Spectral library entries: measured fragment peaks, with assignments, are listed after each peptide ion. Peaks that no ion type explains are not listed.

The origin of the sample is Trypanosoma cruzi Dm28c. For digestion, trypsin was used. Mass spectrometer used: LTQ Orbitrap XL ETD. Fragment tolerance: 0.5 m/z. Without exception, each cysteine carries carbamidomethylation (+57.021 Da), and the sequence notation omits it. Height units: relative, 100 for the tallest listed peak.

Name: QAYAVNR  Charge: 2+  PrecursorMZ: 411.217
623.37; 21 = y5 M+1
622.30; 100 = y5
459.22; 60 = y4
388.18; 75 = y3
363.26; 17 = b3
346.10; 46 = b3-NH3
345.18; 27 = b3-H2O
289.11; 83 = y2
182.04; 32 = b2-H2O
175.05; 25 = y1
How sure: 99%

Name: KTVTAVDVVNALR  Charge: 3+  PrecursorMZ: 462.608
815.37; 11 = b8 M+1
814.47; 34 = b8
716.37; 11 = b7 M+1
715.38; 34 = b7
671.46; 6 = y6
573.34; 14 = y5 M+1
572.34; 59 = y5
549.76; 10 = b11²⁺
501.27; 14 = b5
474.34; 18 = y4 M+1
473.25; 100 = y4
434.35; 38 = y8-H2O²⁺
413.23; 9 = b4-NH3
407.80; 35 = b8²⁺
393.78; 23 = y7²⁺
359.27; 13 = y3
358.21; 10 = b7²⁺
336.26; 13 = y6²⁺
288.17; 15 = y2
175.05; 6 = y1
How sure: 99%